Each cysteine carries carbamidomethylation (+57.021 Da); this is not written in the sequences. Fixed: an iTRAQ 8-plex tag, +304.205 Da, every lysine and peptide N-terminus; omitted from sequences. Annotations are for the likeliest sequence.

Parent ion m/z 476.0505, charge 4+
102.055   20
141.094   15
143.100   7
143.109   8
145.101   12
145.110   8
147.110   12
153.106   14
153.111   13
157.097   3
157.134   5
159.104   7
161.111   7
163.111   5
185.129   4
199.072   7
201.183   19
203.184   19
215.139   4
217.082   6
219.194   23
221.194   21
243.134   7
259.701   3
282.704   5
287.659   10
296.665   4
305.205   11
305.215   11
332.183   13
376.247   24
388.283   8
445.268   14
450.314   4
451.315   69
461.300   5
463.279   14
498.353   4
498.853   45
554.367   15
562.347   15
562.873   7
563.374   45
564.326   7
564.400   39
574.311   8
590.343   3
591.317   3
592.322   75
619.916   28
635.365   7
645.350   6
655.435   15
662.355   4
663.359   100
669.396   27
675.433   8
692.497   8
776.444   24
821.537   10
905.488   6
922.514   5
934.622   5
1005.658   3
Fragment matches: 451.315 is y1, 564.400 is y2, 282.704 is y2^2+, 498.853 is y3^2+, 563.374 is y4^2+, 619.916 is y5^2+, 655.435 is y6^2+, 376.247 is b1, 463.279 is b2, 592.322 is b3, 663.359 is b4, 776.444 is b5, 905.488 is b6, 669.396 is b7^2+, 554.367 is y4-18^2+, 445.268 is b2-18, 574.311 is b3-18, 645.350 is b4-18, 564.326 is a3, 635.365 is a4, 157.134 is internal-AL-28, 185.129 is internal-AL, 199.072 is internal-SE-18, 215.139 is internal-LE-28, 217.082 is internal-SE, 243.134 is internal-LE, 562.347 is internal-EK, 675.433 is internal-LEK, 102.055 is immonium E, 305.215 is tag ion
Peptide call: ASEALEKIK
Probability: 99%
Mods: only the fixed ones
Elemental formula: C64[13C]21H149N20[15N]3O24
Precursor mass error: -1.7 ppm
Observed mass: 1900.173 Da
Order taken from the database: none

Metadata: Species sampled: Phaeodactylum tricornutum. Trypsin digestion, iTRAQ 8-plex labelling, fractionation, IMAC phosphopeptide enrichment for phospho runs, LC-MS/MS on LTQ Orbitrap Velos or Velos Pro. Recorded for this sample: material: cells; fraction: fraction 3. Instrument = LTQ Orbitrap Velos.